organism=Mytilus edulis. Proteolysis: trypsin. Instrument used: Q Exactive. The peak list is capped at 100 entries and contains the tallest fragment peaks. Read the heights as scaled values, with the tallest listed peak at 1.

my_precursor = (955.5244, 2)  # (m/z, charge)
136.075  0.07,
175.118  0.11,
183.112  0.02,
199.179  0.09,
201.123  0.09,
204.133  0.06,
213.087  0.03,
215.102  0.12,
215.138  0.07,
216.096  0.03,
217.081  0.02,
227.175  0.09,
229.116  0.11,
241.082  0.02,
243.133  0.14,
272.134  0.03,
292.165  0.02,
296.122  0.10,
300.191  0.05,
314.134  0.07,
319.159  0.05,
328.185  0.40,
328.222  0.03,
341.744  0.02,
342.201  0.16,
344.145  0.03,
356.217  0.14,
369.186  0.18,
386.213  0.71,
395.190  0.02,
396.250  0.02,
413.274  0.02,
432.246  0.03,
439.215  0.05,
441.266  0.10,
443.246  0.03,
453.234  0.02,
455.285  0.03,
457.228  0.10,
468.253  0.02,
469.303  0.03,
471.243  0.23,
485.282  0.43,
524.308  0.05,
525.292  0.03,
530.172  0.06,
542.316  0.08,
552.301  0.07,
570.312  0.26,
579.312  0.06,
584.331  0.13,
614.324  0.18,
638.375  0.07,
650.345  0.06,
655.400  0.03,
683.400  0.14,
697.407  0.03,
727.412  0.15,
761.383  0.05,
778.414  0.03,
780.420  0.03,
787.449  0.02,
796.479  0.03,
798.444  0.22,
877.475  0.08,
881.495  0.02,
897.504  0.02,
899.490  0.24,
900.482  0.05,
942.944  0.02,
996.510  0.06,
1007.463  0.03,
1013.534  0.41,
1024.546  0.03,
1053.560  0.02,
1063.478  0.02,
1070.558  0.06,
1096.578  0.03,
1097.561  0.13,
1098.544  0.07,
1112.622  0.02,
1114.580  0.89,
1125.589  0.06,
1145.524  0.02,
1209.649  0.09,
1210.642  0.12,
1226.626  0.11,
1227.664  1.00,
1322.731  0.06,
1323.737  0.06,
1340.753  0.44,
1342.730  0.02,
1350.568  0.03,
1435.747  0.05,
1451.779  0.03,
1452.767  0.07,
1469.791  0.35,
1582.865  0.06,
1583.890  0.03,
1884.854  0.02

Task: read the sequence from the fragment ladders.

The precursor ion at m/z 955.5244 carries charge 2+, so its neutral mass is 1909.034 Da.

We read the y series from the C-terminus, starting from water plus a proton (19.018):
y1 175.118: +156.100 = R
y3 386.213: +211.095 = a gap that fits N + P (order open)
y4 485.282: +99.069 = V
y5 614.324: +129.042 = E
y6 727.412: +113.088 = L/I
y7 798.444: +71.032 = A
y8 899.490: +101.046 = T
y9 1013.534: +114.044 = N
y10 1114.580: +101.046 = T
y11 1227.664: +113.084 = L/I
y12 1340.753: +113.089 = L/I
y13 1469.791: +129.038 = E
y14 1582.865: +113.074 = L/I
Step from the final y ion to the whole peptide (MH+): 327.18 = an unresolved gap

b ions, from the N-terminus, starting at a proton (1.007):
b2 215.102: +214.095 = a gap that fits D + V (order open)
b3 328.185: +113.083 = L/I
b4 441.266: +113.081 = L/I
b5 570.312: +129.046 = E
b6 683.400: +113.088 = L/I
b7 796.479: +113.079 = L/I
b? 1112.622: +316.143 = a gap that fits C(+57.02) + R (order open)

The steps fix (214.095 Da)LLELLTNTALEV(211.095 Da)R, where a mass stands for residues that they leave open. Each L may be isoleucine.

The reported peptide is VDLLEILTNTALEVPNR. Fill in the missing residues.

Gap 214.095 -> VD (214.095)
Gap 211.095 -> PN (211.096)
The whole peptide comes to 1909.052 Da, against 1909.034 measured.

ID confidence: 90%
Fragment ions:
175.118: y_1
199.179: LL-CO internal
201.123: DL-CO internal
215.102: b_2
215.138: LT internal
216.096: TN internal
227.175: LL internal
229.116: DL internal
243.133: LE internal
272.134: y_2-NH3
300.191: a_3
328.185: b_3
328.222: ILT internal
342.201: DLL internal
356.217: LLE internal
369.186: y_3-NH3
386.213: y_3
413.274: a_4
441.266: b_4
468.253: y_4-NH3
469.303: LLEI internal
471.243: DLLE internal
485.282: y_4
542.316: a_5
552.301: b_5-H2O
570.312: b_5
614.324: y_5
655.400: a_6
683.400: b_6
727.412: y_6
796.479: b_7
798.444: y_7
899.490: y_8
996.510: y_9-NH3
1013.534: y_9
1096.578: y_10-H2O
1097.561: y_10-NH3
1112.622: b_10
1114.580: y_10
1209.649: y_11-H2O
1210.642: y_11-NH3
1227.664: y_11
1322.731: y_12-H2O
1323.737: y_12-H2O+i
1340.753: y_12
1451.779: y_13-H2O
1452.767: y_13-NH3
1469.791: y_13
1582.865: y_14